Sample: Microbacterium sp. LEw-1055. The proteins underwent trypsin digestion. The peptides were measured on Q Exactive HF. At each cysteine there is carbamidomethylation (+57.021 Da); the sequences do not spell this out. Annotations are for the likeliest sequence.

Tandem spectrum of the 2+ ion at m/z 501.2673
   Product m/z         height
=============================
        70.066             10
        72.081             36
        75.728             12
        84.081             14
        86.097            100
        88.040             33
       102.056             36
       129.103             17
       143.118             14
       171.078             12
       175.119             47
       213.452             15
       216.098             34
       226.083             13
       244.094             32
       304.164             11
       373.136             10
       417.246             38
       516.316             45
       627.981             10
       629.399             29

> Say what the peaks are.
175.119 (y1+ +R) | 304.164 (y2+ +E) | 417.246 (y3+ +I) | 516.316 (y4+ +V) | 629.399 (y5+ +I) | 244.094 (b2+ +NE) | 373.136 (b3+ +E) | 226.083 (b2-H2O+) | 216.098 (a2+) | 72.081 (Imm-V) | 86.097 (Imm-L/I) | 102.056 (Imm-E)

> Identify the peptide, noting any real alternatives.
{"NEEIVIER": "99%"}

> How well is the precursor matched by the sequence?
Compared with the calculated m/z (501.2667), the error amounts to +1.1 ppm.